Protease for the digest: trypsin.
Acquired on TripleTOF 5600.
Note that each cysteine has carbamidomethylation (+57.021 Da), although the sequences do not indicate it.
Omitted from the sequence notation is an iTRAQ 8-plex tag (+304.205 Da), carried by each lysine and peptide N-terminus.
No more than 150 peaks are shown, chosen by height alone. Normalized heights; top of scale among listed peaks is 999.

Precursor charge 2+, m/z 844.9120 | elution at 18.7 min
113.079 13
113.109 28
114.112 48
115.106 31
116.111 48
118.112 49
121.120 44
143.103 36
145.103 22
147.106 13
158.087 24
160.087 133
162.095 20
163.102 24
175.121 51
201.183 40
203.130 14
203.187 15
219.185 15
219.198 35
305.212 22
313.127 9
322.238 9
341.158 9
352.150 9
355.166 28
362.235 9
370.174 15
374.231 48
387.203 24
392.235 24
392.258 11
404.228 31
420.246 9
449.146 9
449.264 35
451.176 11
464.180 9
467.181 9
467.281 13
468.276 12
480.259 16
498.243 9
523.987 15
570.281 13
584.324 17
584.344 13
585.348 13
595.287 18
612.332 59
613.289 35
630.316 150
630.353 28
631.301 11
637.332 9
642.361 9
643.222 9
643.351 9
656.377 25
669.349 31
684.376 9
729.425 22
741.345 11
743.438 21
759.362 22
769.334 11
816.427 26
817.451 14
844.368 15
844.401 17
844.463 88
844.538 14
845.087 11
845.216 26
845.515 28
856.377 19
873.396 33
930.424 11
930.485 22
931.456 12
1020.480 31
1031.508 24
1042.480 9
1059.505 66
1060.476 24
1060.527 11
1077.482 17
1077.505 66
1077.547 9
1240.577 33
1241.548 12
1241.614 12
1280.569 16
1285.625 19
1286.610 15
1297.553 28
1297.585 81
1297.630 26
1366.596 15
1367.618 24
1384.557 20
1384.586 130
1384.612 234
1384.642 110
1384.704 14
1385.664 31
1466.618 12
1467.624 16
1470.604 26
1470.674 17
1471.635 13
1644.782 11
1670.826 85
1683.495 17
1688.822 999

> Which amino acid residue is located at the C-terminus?
R, arginine.

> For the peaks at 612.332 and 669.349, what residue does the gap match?
A residue mass of 57.021, that of glycine (G), matches the observed gap of 57.017.

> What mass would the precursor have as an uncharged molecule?
Multiplying (m/z − 1.00728) by 2 gives a neutral mass of 1687.809 Da.

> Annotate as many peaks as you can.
[(175.121, "y1"), (404.228, "y3"), (630.316, "y5"), (759.362, "y6"), (873.396, "y7"), (1020.480, "y8"), (1077.505, "y9"), (1240.577, "y10"), (1297.585, "y11"), (449.264, "b2"), (612.332, "b3"), (669.349, "b4"), (816.427, "b5"), (930.485, "b6"), (1059.505, "b7"), (1285.625, "b9"), (387.203, "y3-NH3"), (613.289, "y5-NH3"), (741.345, "y6-H2O"), (856.377, "y7-NH3"), (1060.476, "y9-NH3"), (1280.569, "y11-NH3"), (1042.480, "b7-NH3"), (584.344, "a3"), (1031.508, "a7"), (1688.822, "precursor"), (305.212, "cleaved tag"), (113.109, "reporter"), (114.112, "reporter"), (115.106, "reporter"), (116.111, "reporter"), (118.112, "reporter"), (121.120, "reporter")]

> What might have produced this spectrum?
SGYGFNEPEQTR
Confidence: very high

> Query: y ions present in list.
y1, y3, y5, y6, y7, y8, y9, y10 and y11.

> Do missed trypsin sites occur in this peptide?
No missed cleavages.

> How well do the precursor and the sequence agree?
Using the theoretical m/z of 844.9127, one obtains an error of -0.8 ppm.

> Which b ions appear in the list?
b2, b3, b4, b5, b6, b7 and b9.